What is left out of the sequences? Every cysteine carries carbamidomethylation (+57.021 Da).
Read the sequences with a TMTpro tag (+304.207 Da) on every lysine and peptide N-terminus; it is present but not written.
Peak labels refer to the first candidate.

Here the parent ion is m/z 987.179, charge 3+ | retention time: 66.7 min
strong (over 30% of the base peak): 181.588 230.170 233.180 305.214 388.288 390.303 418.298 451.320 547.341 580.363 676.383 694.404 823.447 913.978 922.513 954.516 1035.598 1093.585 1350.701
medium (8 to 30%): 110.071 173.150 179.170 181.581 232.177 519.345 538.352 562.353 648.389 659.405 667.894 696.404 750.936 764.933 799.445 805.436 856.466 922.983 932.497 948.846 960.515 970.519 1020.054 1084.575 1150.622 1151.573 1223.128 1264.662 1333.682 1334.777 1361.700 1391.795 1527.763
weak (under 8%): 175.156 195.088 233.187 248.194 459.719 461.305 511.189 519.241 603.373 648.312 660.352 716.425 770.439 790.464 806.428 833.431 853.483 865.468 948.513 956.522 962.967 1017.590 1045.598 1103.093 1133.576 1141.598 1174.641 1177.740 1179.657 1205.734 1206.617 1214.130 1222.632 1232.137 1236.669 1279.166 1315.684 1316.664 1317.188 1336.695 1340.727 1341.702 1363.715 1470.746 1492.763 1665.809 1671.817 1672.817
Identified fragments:
451.32	y1+
580.36	y2+
694.40	y3+
823.45	y4+
922.51	y5+
1035.60	y6+
1150.62	y7+
1264.66	y8+
418.30	b1+
547.34	b2+
676.38	b3+
1205.73	b5+
603.37	b5++
1334.78	b6+
667.89	b6++
1391.80	b7+
696.40	b7++
764.93	b8++
962.97	b11++
562.35	y2-H2O+
805.44	y4-H2O+
806.43	y4-NH3+
1017.59	y6-H2O+
1333.68	y9-H3PO4+
1470.75	y10-H3PO4+
1527.76	y11-H3PO4+
1093.59	y14-H3PO4++
1222.63	y16-H3PO4++
799.45	b9-H3PO4++
856.47	b10-H3PO4++
913.98	b11-H3PO4++
970.52	b12-H3PO4++
1020.05	b13-H3PO4++
1084.58	b14-H3PO4++
1141.60	b15-H3PO4++
390.30	a1+
519.35	a2+
648.39	a3+
1177.74	a5+
954.52	precursor-H3PO4+++
195.09	int(GH)
659.41	int(EPK)
716.43	int(PKEG)
853.48	int(PKEGH)
110.07	imm. H
305.21	cleaved tag
1223.13	y16-H3PO4++ isotope
Proposed peptide: IEEPKEGHS[+79.9663]NDIVENEK (prob. 99%)
Modifications: phosphorylation on S9 | Formula: C106[13C]21H207N26[15N]6O45P | Calculated monoisotopic mass: 2958.5157 Da | Share of listed intensity explained: 65% | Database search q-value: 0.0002 | Protein match: Uncharacterized protein (PF3D7_1435600, Q8ILA8) | Species: Plasmodium falciparum

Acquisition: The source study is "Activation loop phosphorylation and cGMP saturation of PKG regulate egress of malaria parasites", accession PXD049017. Organism(s): Plasmodium falciparum 3D7. Recorded for this sample: strain: 3D7; material: schizonts; treatment: compound 2 for 2 h then washout for 15 min; extract: phosphopeptides (SMOAC TiO2 and Fe-NTA), high pH reversed-phase fraction; tmt mix: PKG-GFP control, pkg T695A and pkg T695E lines (rapamycin treated), 3 biological x 2 technical replicates; fraction: 4. Enzyme used for proteolysis: trypsin. The peptide ions were fragmented by HCD; the mass spectrometer was Orbitrap Eclipse.